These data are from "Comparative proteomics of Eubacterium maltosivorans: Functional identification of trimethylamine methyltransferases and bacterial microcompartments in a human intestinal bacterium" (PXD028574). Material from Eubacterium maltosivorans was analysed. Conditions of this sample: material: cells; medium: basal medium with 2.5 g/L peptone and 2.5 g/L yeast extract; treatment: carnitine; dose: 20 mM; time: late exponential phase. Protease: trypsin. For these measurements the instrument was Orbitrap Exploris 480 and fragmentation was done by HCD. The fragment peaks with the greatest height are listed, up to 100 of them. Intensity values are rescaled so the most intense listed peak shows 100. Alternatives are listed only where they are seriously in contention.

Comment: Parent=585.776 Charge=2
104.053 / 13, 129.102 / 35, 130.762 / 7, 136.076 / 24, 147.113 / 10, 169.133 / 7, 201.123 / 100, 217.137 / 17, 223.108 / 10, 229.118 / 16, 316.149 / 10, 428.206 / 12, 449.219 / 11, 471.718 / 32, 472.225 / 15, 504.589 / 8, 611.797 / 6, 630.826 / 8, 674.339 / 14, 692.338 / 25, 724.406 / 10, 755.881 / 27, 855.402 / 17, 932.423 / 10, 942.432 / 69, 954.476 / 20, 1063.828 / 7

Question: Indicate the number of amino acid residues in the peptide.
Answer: Length: 10 residues.

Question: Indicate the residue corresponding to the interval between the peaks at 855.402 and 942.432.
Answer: The gap is 87.030, which matches serine (S), residue mass 87.032.

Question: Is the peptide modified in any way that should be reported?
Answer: No reportable modification.

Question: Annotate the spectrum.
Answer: 147.11 [y1 +K], 449.22 [y4 +NGM], 692.34 [y6 +DK], 855.40 [y7 +Y], 428.21 [y7^2], 942.43 [y8 +S], 471.72 [y8^2], 229.12 [b2 +DI], 316.15 [b3 +S], 129.10 [y1-18], 674.34 [y6-18], 201.12 [a2], 104.05 [immonium M], 136.08 [immonium Y]

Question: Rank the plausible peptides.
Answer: DISYDKNGMK, probability 99%

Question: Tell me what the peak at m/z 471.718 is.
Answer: Peak m/z 471.718 -> y8^2: the last 8 residues (SYDKNGMK), charge 2+.

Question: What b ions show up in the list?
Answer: b2 and b3.